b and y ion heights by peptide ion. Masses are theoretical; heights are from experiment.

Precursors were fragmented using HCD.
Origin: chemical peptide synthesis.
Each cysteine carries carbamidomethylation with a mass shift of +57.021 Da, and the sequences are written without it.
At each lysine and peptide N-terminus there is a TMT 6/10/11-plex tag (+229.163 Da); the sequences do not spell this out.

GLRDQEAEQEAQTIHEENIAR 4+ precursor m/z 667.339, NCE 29
* 175.119; 18 <y1>
* 336.206; 17 <b4(2+)>
* 434.717; 85 <y7(2+)>
* 464.756; 5 <b6(2+)>
* 473.283; 6 <y4>
* 491.259; 12 <y8(2+)>
* 541.783; 15 <y9(2+)>
* 556.604; 32 <y14(3+)>
* 564.796; 26 <b8(2+)>
* 602.326; 27 <y5>
* 628.825; 41 <b9(2+)>
* 641.331; 7 <y11(2+)>
* 645.996; 68 <b15(3+)>
* 689.010; 32 <b16(3+)>
* 693.347; 84 <b10(2+)>
* 728.865; 68 <b11(2+)>
* 731.368; 63 <y6>
* 732.024; 7 <b17(3+)>
* 769.882; 5 <y13(2+)>
* 770.038; 30 <b18(3+)>
* 792.894; 69 <b12(2+)>
* 807.733; 22 <b19(3+)>
* 831.412; 6 <b20(3+)>
* 834.403; 77 <y14(2+)>
* 843.418; 82 <b13(2+)>
* 868.427; 100 <y7>
* 869.921; 6 <y15(2+)>
* 899.960; 45 <b14(2+)>
* 981.511; 19 <y8>
* 1082.559; 14 <y9>

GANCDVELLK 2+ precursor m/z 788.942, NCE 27
* 287.192; 11 <b1>
* 358.229; 18 <b2>
* 376.276; 75 <y1>
* 472.272; 16 <b3>
* 489.360; 32 <y2>
* 602.444; 44 <y3>
* 632.302; 10 <b4>
* 731.486; 30 <y4>
* 747.329; 100 <b5>
* 830.555; 72 <y5>
* 846.398; 23 <b6>
* 945.582; 14 <y6>
* 975.440; 56 <b7>
* 1088.524; 44 <b8>
* 1105.612; 11 <y7>
* 1201.608; 50 <b9>
* 1219.655; 28 <y8>
* 1290.693; 10 <y9>

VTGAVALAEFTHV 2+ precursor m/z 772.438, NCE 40
* 255.145; 84 <y2>
* 329.239; 22 <b1>
* 356.193; 15 <y3>
* 430.286; 12 <b2>
* 487.308; 12 <b3>
* 503.261; 4 <y4>
* 558.345; 54 <b4>
* 632.304; 2 <y5>
* 657.413; 65 <b5>
* 703.341; 2 <y6>
* 728.450; 100 <b6>
* 816.425; 1 <y7>
* 841.534; 38 <b7>
* 912.572; 24 <b8>
* 1041.614; 25 <b9>
* 1188.683; 4 <b10>
* 1289.730; 2 <b11>

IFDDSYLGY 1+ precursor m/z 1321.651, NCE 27
* 343.254; 18 <b1>
* 490.323; 12 <b2>
* 605.350; 38 <b3>
* 720.377; 71 <b4>
* 807.409; 33 <b5>
* 970.472; 77 <b6>
* 979.404; 3 <y8>
* 1083.556; 100 <b7>
* 1140.578; 41 <b8>

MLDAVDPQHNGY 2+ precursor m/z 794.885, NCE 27
* 353.146; 1 <y3>
* 361.211; 3 <b1>
* 474.295; 3 <b2>
* 490.204; 17 <y4>
* 589.322; 14 <b3>
* 618.816; 12 <b9(2+)>
* 660.359; 6 <b4>
* 675.837; 20 <b10(2+)>
* 704.348; 11 <b11(2+)>
* 715.316; 38 <y6>
* 759.427; 12 <b5>
* 830.343; 3 <y7>
* 874.454; 100 <b6>
* 971.507; 2 <b7>
* 1000.448; 4 <y9>
* 1099.566; 27 <b8>
* 1115.475; 1 <y10>
* 1236.624; 2 <b9>

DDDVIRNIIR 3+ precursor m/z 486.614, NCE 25
* 175.119; 31 <y1>
* 288.203; 3 <y2>
* 345.197; 4 <b1>
* 392.761; 2 <y6(2+)>
* 401.287; 2 <y3>
* 442.295; 100 <y7(2+)>
* 460.224; 17 <b2>
* 499.809; 30 <y8(2+)>
* 515.330; 8 <y4>
* 529.277; 8 <b7(2+)>
* 557.322; 7 <y9(2+)>
* 575.251; 60 <b3>
* 585.819; 19 <b8(2+)>
* 642.361; 36 <b9(2+)>
* 674.319; 14 <b4>
* 787.404; 2 <b5>

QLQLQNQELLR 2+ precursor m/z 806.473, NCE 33
* 175.119; 69 <y1>
* 288.203; 7 <y2>
* 358.229; 100 <b1>
* 401.287; 26 <y3>
* 471.313; 37 <b2>
* 530.330; 5 <y4>
* 599.371; 44 <b3>
* 658.388; 5 <y5>
* 712.456; 21 <b4>
* 772.431; 9 <y6>
* 840.514; 18 <b5>
* 900.490; 10 <y7>
* 954.557; 7 <b6>
* 1013.574; 12 <y8>
* 1082.616; 3 <b7>
* 1141.632; 13 <y9>
* 1211.658; 7 <b8>
* 1254.716; 15 <y10>
* 1324.742; 4 <b9>
* 1437.826; 3 <b10>

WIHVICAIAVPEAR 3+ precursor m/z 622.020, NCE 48
* 175.119; 30 <y1>
* 236.629; 1 <y4(2+)>
* 246.156; 34 <y2>
* 333.700; 72 <b3(2+)>
* 375.199; 2 <y3>
* 383.234; 15 <b4(2+)>
* 416.250; 73 <b1>
* 439.776; 3 <b5(2+)>
* 472.251; 22 <y4>
* 519.791; 2 <b6(2+)>
* 529.334; 100 <b2>
* 555.310; 2 <b7(2+)>
* 571.320; 6 <y5>
* 642.357; 12 <y6>
* 666.393; 32 <b3>
* 755.441; 6 <y7>
* 765.461; 5 <b4>
* 826.478; 5 <y8>
* 986.509; 5 <y9>
* 1099.593; 2 <y10>

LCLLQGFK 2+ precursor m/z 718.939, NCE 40
* 343.254; 74 <b1>
* 376.276; 68 <y1>
* 503.285; 100 <b2>
* 523.344; 25 <y2>
* 580.366; 95 <y3>
* 616.369; 80 <b3>
* 708.424; 63 <y4>
* 729.453; 67 <b4>
* 821.508; 46 <y5>
* 857.512; 43 <b5>
* 914.533; 21 <b6>
* 934.592; 20 <y6>
* 1061.602; 12 <b7>
* 1094.623; 34 <y7>

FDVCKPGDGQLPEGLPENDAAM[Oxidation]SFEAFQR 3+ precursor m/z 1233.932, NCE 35
* 175.119; 10 <y1>
* 303.178; 4 <y2>
* 377.239; 10 <b1>
* 450.246; 6 <y3>
* 492.266; 40 <b2>
* 521.283; 21 <y4>
* 554.815; 20 <b5(2+)>
* 591.334; 9 <b3>
* 603.341; 1 <b6(2+)>
* 631.852; 3 <b7(2+)>
* 650.326; 6 <y5>
* 689.365; 100 <b8(2+)>
* 717.876; 10 <b9(2+)>
* 751.365; 8 <b4>
* 781.906; 88 <b10(2+)>
* 797.394; 9 <y6>
* 814.854; 5 <y14(2+)>
* 838.448; 67 <b11(2+)>
* 884.426; 16 <y7>
* 886.974; 4 <b12(2+)>
* 951.495; 24 <b13(2+)>
* 980.006; 34 <b14(2+)>
* 1012.955; 2 <y18(2+)>
* 1031.462; 4 <y8>
* 1036.548; 25 <b15(2+)>
* 1102.499; 5 <y9>
* 1108.623; 23 <b5>
* 1149.596; 3 <b17(2+)>
* 1173.536; 11 <y10>
* 1206.617; 4 <b18(2+)>
* 1262.697; 1 <b7>
* 1264.131; 4 <b19(2+)>
* 1288.563; 2 <y11>
* 1299.649; 3 <b20(2+)>
* 1335.168; 1 <b21(2+)>
* 1377.724; 17 <b8>
* 1402.606; 3 <y12>
* 1408.685; 1 <b22(2+)>
* 1434.745; 3 <b9>
* 1531.648; 2 <y13>
* 1562.804; 12 <b10>
* 1628.701; 16 <y14>
* 1675.888; 11 <b11>
* 1798.807; 2 <y16>
* 1901.983; 1 <b13>
* 1959.005; 1 <b14>

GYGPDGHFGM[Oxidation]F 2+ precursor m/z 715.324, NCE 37
* 166.086; 3 <y1>
* 287.192; 8 <b1>
* 313.122; 8 <y2>
* 370.143; 5 <y3>
* 450.255; 12 <b2>
* 457.222; 85 <b7(2+)>
* 507.276; 19 <b3>
* 530.756; 21 <b8(2+)>
* 559.267; 46 <b9(2+)>
* 604.329; 1 <b4>
* 632.785; 7 <b10(2+)>
* 654.270; 2 <y5>
* 711.292; 3 <y6>
* 719.356; 56 <b5>
* 776.378; 100 <b6>
* 913.437; 22 <b7>
* 1060.505; 2 <b8>
* 1117.526; 2 <b9>